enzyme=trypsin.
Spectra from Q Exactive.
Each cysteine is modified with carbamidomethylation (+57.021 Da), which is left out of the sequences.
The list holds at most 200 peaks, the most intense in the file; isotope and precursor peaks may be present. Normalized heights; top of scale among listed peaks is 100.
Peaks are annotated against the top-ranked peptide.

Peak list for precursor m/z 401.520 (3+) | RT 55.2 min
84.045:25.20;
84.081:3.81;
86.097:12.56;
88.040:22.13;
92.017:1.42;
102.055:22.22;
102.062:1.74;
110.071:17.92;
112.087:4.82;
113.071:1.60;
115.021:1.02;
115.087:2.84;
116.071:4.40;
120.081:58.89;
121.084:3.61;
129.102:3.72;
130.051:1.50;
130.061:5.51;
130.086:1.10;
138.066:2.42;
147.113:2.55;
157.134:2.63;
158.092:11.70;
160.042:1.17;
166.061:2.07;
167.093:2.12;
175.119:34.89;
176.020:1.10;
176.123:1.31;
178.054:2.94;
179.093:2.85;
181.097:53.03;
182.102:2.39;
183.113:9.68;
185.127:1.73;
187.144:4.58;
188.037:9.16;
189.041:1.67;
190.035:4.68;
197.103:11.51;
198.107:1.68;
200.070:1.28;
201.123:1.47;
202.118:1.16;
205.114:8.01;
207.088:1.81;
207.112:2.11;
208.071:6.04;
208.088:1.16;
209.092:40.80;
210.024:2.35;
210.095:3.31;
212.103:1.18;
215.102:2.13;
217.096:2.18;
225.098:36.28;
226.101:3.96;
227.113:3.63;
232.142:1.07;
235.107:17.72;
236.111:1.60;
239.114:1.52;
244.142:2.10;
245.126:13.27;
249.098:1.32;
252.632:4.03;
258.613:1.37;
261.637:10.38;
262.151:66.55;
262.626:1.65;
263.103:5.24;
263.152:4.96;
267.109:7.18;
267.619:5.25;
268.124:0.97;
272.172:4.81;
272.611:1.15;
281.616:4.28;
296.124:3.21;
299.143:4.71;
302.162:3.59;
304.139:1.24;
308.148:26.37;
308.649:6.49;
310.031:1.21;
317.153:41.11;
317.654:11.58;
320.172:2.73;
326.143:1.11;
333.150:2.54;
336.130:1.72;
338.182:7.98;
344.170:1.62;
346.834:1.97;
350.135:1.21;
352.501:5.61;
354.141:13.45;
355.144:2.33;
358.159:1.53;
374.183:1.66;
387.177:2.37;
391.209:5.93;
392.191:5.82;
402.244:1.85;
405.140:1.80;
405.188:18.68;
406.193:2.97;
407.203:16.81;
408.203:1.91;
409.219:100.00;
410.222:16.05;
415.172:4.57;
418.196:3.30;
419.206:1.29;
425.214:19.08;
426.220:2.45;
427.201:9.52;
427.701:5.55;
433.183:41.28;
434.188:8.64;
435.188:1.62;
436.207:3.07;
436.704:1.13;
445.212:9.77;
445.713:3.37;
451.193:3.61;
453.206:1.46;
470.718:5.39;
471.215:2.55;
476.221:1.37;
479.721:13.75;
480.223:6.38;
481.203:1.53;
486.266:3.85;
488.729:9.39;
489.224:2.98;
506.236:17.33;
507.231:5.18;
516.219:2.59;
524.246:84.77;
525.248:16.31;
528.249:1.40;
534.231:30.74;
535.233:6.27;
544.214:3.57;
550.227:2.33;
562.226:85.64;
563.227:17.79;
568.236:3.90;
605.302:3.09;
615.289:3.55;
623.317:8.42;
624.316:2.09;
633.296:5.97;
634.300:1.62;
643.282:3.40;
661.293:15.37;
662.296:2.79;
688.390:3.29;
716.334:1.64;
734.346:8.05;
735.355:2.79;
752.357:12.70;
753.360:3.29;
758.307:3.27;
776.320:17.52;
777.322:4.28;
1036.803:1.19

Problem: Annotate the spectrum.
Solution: 175.119: y1, 262.151: y2, 409.219: y3, 205.114: y3(2+), 524.246: y4, 262.626: y4(2+), 623.317: y5, 752.357: y6, 445.212: y7(2+), 488.729: y8(2+), 451.193: b4, 158.092: y1-NH3, 244.142: y2-H2O, 245.126: y2-NH3, 391.209: y3-H2O, 392.191: y3-NH3, 506.236: y4-H2O, 605.302: y5-H2O, 734.346: y6-H2O, 436.207: y7-H2O(2+), 479.721: y8-H2O(2+), 528.249: y9-H2O(2+), 209.092: b2-H2O, 296.124: b3-H2O, 433.183: b4-H2O, 217.096: b4-H2O(2+), 562.226: b5-H2O, 281.616: b5-H2O(2+), 661.293: b6-H2O, 776.320: b7-H2O, 102.055: a1, 197.103: int SH-CO, 207.088: int SH-H2O, 207.112: int FS-CO, 215.102: int VD, 225.098: int SH, 235.107: int FS, 239.114: int HE-CO, 249.098: int HE-H2O, 263.103: int DF, 267.109: int HE, 336.130: int SHE-H2O, 350.135: int DFS, 354.141: int SHE, 453.206: int SHEV, 481.203: int HEVD, 84.045: imm(E-H2O), 88.040: imm(D), 110.071: imm(H), 112.087: imm(R-NH3), 120.081: imm(F), 121.084: imm(F) 13C, 176.123: y1 13C, 198.107: int SH-CO 13C, 210.095: b2-H2O 13C, 226.101: int SH 13C, 236.111: int FS 13C, 263.152: y2 13C, 355.144: int SHE 13C, 410.222: y3 13C, 434.188: b4-H2O 13C, 435.188: b4-H2O 13C2, 445.713: y7(2+) 13C, 480.223: y8-H2O(2+) 13C, 525.248: y4 13C, 563.227: b5-H2O 13C, 624.316: y5 13C, 662.296: b6-H2O 13C, 735.355: y6-H2O 13C, 753.360: y6 13C, 777.322: b7-H2O 13C

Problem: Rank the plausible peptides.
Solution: EPSHEVDFSR
Estimated confidence: secure, 99%

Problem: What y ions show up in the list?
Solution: y1, y2, y3, y4, y5, y6, y7 and y8.

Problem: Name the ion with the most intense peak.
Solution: The ion y3 accounts for m/z 409.219: the last 3 residues (FSR), charge 1+.

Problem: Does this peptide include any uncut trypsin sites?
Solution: No site was missed.

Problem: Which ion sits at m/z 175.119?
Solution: m/z 175.119 corresponds to y1, i.e. the last residue (R), charge 1+.